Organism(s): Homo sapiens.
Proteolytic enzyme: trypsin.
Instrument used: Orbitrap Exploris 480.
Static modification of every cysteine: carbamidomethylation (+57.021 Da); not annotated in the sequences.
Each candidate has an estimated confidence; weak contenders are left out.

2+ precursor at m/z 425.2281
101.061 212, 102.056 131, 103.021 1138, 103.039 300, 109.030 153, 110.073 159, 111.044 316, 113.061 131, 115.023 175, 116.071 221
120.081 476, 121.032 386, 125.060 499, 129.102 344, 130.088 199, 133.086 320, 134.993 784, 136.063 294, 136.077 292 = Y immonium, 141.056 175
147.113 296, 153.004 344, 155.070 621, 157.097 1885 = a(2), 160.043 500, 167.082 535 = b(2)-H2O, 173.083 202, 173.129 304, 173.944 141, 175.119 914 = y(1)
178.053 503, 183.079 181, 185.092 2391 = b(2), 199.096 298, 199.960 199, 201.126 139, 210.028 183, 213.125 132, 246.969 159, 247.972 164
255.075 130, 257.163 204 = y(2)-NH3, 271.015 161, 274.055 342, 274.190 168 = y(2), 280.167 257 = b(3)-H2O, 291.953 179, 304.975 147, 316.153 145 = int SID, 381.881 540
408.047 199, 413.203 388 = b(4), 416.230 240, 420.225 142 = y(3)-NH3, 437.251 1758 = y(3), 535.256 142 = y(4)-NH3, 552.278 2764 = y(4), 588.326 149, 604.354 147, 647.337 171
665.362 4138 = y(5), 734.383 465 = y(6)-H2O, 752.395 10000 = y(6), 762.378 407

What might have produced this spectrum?
PSIDYVR 99%

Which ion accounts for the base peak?
Peak at m/z 752.395, assigned y(6): the last 6 residues (SIDYVR), charge 1+.

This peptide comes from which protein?
LanC-like protein 2 (LANCL2, Q9NS86), residues 291 to 297.